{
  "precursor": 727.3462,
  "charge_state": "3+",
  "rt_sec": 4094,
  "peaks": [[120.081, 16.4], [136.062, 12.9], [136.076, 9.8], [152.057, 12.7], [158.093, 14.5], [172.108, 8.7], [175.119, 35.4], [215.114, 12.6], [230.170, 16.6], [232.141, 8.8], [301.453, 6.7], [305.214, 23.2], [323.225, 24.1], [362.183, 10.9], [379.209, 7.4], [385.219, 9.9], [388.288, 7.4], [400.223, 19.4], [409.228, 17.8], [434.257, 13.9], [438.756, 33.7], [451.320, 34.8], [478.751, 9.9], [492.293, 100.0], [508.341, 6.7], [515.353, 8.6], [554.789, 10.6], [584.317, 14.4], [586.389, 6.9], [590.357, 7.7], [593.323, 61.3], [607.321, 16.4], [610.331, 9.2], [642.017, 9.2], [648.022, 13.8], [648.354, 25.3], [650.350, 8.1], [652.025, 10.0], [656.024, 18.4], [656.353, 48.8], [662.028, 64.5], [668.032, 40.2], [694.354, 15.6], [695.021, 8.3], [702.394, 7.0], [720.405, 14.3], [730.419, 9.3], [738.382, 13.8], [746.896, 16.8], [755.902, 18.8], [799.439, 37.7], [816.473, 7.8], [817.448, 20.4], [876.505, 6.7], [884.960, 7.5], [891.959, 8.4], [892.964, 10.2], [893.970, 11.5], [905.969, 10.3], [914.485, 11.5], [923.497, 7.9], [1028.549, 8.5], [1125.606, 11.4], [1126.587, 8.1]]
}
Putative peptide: [+304.2071]-ERAS[+79.9663]S[+79.9663]PPDRIDIFGR
Confidence in the match: 99%
PTMs: a TMTpro tag on the N-terminus, phosphorylation on S4 and phosphorylation on S5
Precursor mass error: +0.9 ppm
Explained intensity: 39%
Protein match: Arginine and glutamate-rich protein 1 (Arglu1, Q3UL36)
Protein positions: 71-85
Organism: Mus musculus
Stretches of unproven order: A3-S5, P6-D8
Peak assignments: 492.29 -> y4, 593.32 -> y10 2+, 175.12 -> y1, 438.76 -> y7 2+, 305.21 -> intact tag, 607.32 -> y5, 120.08 -> imm. F, 694.35 -> int PPDRID, 158.09 -> y1-NH3, 584.32 -> y10-H2O 2+, 720.41 -> y6, 434.26 -> b1, 215.11 -> y2-NH3, 362.18 -> y3-NH3, 385.22 -> int DRI, 730.42 -> b4-H3PO4, 232.14 -> y2, 590.36 -> b2, 379.21 -> y3, 702.39 -> y6-H2O, 876.51 -> y7

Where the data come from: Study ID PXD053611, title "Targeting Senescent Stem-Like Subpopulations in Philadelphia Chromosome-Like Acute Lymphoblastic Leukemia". Taxon: Mus musculus. Conditions of this sample: run type: fraction series; material: leukemia cells from xenograft; health: CRLF2-rearranged Ph-like B-cell acute lymphoblastic leukemia; treatment: ruxolitinib in vivo; extract: TiO2 phosphopeptide enrichment; mixed channels: ruxolitinib 0, 3, 7, 28, 56 days in two xenograft models; fraction: 6. The proteins were cleaved with trypsin. Instrument: Q Exactive HF, HCD.